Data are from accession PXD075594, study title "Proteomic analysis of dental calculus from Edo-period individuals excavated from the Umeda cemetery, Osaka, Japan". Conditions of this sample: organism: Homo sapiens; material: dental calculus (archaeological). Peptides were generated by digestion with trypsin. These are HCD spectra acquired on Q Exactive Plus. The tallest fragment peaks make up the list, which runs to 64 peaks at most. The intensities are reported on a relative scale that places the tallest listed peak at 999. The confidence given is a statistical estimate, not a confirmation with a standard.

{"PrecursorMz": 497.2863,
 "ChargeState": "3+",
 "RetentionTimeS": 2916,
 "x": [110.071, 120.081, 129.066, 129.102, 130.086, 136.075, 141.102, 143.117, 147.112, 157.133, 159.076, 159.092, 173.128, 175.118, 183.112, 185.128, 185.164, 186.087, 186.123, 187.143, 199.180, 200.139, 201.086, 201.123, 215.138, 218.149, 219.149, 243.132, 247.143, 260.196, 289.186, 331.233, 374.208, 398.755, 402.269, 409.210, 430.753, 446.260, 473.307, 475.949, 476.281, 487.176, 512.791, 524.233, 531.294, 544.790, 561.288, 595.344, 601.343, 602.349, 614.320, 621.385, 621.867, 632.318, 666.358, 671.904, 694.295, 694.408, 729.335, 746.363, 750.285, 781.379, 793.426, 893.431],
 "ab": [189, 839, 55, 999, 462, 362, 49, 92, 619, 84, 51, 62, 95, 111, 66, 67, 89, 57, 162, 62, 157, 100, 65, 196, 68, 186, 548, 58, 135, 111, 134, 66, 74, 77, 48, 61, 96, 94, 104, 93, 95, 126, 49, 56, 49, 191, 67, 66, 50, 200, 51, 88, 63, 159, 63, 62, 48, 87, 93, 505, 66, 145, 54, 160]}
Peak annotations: y1 at 147.112, y2 at 218.149, y3 at 289.186, y4 at 402.269, y5 at 473.307, y6 at 602.349, y11(2+) at 621.385, y12(2+) at 671.904, b9(2+) at 544.790, y1-H2O at 129.102, y1-NH3 at 130.086, y2-H2O at 200.139, y2-NH3 at 201.123, p-CH4SO(3+) at 475.949, p-CH4SO(3+)+i at 476.281
Proposed peptide: M[+15.9949]TKRELIQ[+0.9840]AIAAK
Match confidence: firm, 99%
Runners-up: none close
Mass error: +2.5 ppm | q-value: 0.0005